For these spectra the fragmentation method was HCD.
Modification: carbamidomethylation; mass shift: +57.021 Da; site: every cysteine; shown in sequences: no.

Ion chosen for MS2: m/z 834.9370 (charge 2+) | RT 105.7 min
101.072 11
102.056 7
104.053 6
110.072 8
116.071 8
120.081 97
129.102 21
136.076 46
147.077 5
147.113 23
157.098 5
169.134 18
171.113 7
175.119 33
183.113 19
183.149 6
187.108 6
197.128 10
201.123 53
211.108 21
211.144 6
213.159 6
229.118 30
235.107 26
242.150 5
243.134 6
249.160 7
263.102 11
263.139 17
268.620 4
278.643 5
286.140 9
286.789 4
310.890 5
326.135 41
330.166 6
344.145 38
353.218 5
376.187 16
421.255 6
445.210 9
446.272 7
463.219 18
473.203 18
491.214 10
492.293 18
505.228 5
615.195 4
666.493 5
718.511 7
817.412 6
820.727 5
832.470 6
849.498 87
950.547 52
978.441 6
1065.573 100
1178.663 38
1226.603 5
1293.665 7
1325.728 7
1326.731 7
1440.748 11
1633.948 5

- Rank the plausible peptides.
  #1 EVDFLDTPFIAFVR: firm

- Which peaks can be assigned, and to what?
  y1 at 175.119; y3 at 421.255; y4 at 492.293; y7 at 849.498; y8 at 950.547; y9 at 1065.573; y10 at 1178.663; y11 at 1325.728; y12 at 1440.748; b2 at 229.118; b3 at 344.145; b4 at 491.214; y7-NH3 at 832.470; b2-H2O at 211.108; b3-H2O at 326.135; b4-H2O at 473.203; a1 at 102.056; a2 at 201.123; a4 at 463.219; internal DF-CO at 235.107; internal DF at 263.102; internal LDT at 330.166; internal DFL at 376.187; immonium F at 120.081; y11 iso1 at 1326.731

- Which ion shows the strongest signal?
  The peak at m/z 1065.573 is y9: the last 9 residues (DTPFIAFVR), charge 1+.

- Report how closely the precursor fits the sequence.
  Compared with the calculated m/z (834.9352), the error amounts to +2.1 ppm.

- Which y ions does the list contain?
  y1, y3, y4, y7, y8, y9, y10, y11 and y12.